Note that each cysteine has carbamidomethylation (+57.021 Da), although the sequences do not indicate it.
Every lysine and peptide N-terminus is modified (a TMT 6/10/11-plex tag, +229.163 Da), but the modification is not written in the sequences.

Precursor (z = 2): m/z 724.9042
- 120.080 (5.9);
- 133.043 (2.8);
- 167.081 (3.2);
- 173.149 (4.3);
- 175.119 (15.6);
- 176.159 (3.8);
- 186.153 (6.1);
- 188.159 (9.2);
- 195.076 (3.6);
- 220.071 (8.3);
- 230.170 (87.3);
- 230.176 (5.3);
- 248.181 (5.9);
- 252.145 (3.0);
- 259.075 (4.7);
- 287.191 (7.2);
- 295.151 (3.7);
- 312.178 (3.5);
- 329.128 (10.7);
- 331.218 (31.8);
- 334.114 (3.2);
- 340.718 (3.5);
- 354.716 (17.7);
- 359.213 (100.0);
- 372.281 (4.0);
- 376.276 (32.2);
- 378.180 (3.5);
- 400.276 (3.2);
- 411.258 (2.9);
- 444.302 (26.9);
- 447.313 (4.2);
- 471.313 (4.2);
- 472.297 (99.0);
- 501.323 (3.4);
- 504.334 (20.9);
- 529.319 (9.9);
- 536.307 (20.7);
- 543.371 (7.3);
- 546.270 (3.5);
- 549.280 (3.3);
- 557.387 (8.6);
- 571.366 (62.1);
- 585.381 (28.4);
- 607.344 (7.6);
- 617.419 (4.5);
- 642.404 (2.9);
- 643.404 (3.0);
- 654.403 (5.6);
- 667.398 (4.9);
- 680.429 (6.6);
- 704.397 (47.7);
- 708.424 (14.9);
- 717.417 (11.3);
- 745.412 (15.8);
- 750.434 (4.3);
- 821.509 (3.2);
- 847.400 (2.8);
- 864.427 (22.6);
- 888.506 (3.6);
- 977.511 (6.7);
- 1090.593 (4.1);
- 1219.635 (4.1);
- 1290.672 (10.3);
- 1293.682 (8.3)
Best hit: ELICPACK, 0.99
Formula: C57[13C]8H111N13[15N]2O17S2; Calculated monoisotopic mass: 1447.7933 Da; Mass error: +0.4 ppm; Explained intensity: 63%; Protein: RING-type E3 ubiquitin transferase (Trim36, F1LY63); Position in protein: 30-37; Protein's organism: Rattus norvegicus; Precursor neutral mass: 1447.794 Da; Residues whose order the peaks leave open: none
Fragment ions:
imm. C(cam)	133.04
whole tag	230.17
internal CPA	329.13
a1	331.22
b1	359.21
y1	376.28
a2	444.30
b2	472.30
y2	536.31
a3	557.39
b3	585.38
y3	607.34
y4	704.40
a4	717.42
b4	745.41
y5-NH3	847.40
y5	864.43
y6	977.51
y7	1090.59

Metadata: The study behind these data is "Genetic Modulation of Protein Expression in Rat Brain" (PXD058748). Species of origin: Rattus norvegicus. Digestion of the proteins employed trypsin. Recorded with HCD fragmentation (instrument: Orbitrap Fusion).